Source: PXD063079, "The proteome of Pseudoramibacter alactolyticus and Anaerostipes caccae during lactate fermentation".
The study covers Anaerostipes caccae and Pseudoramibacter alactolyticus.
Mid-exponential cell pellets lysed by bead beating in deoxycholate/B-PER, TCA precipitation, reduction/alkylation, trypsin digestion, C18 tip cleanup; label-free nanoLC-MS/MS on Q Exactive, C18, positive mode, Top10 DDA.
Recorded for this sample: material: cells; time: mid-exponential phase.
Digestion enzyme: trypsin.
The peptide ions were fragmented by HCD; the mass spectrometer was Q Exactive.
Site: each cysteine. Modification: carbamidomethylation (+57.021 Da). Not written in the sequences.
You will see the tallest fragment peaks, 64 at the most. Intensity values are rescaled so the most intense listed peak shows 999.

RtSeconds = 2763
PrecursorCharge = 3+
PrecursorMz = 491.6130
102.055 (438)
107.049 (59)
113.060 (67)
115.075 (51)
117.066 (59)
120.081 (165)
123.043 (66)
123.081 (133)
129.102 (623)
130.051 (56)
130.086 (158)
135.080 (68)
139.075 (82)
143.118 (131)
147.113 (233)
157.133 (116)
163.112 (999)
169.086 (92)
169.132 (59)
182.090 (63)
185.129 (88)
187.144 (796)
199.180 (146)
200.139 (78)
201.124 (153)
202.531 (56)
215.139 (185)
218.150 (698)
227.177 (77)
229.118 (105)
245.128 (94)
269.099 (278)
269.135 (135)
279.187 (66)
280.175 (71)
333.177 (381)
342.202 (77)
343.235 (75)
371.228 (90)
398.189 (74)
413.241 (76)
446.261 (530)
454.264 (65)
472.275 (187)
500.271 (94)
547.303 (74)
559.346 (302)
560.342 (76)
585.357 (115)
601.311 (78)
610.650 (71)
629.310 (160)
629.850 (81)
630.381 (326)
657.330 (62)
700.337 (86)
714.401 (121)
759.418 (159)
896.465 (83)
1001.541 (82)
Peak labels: y1 +K at 147.113; y2 +A at 218.150; y3 +D at 333.177; y4 +I at 446.261; y5 +L at 559.346; y5^2+ at 280.175; y6 +A at 630.381; y7 +E at 759.418; y9 +LE at 1001.541; y11^2+ +KE at 629.850; b2 +TI at 215.139; b3 +K at 343.235; b4 +E at 472.275; b5 +L at 585.357; b6 +E at 714.401; y1-18 at 129.102; y1-17 at 130.086; y2-18 at 200.139; y2-17 at 201.124; b4-18 at 454.264; b8-18 at 896.465; a2 at 187.144; internal AL-28 at 157.133; internal AL at 185.129; internal LI-28 at 199.180; internal LI at 227.177; internal ID at 229.118; internal LID at 342.202; internal IKE at 371.228; internal ALID at 413.241; internal KELE at 500.271; E immonium at 102.055
What it could be: {"TIKELEEALIDAK": 0.99}
Calculated mass: 1471.8134 Da; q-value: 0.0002; From protein: Thiamine pyrophosphate enzyme, central domain protein (ANACAC_03486, B0MIN1); Protein positions: 578-590; Protein's organism: Anaerostipes caccae; Neutral mass: 1471.817 Da